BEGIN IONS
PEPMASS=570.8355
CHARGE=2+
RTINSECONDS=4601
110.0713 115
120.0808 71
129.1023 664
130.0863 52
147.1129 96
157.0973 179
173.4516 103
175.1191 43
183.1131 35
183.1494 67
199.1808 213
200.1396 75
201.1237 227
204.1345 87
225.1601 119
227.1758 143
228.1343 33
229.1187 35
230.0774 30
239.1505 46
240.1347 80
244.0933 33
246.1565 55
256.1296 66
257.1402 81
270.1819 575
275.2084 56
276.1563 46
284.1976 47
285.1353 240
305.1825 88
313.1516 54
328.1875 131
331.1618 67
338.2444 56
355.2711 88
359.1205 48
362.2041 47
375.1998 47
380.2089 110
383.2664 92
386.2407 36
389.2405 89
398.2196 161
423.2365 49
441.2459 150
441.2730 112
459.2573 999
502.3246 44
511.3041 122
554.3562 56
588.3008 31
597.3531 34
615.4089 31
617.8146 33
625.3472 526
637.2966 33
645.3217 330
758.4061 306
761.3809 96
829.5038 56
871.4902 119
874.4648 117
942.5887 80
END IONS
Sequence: GVLLLGEPGTGK (prob. 99%)
Formula: C51H89N13O16; Calculated mass: 1139.6550 Da; Share of listed intensity explained: 54%; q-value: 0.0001; Protein: ATP-dependent zinc metalloprotease FtsH (hflB, D5RDE4); Residues: 307-318; Protein's organism: Fusobacterium nucleatum; Measured neutral mass: 1139.656 Da
Fragment matches: {"129.1023": "a2", "130.0863": "y1-17", "147.1129": "y1", "157.0973": "b2", "199.1808": "int(LL-28)", "204.1345": "y2", "227.1758": "int(LL)", "256.1296": "int(PGT)", "270.1819": "b3", "284.1976": "int(LLG)", "305.1825": "y3", "313.1516": "int(PGTG)", "355.2711": "a4", "362.2041": "y4", "383.2664": "b4", "441.2459": "y5-18", "459.2573": "y5", "588.3008": "y6", "645.3217": "y7", "758.4061": "y8", "871.4902": "y9"}

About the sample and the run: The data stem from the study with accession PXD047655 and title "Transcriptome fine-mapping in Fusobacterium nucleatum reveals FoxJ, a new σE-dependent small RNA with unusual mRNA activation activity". Organism(s): Fusobacterium nucleatum subsp. nucleatum ATCC 23726. Recorded for this sample: strain: ATCC 23726; material: cells; genome: NZ_CP028109.1. Digestion of the proteins employed trypsin. Acquisition: HCD on Orbitrap Fusion.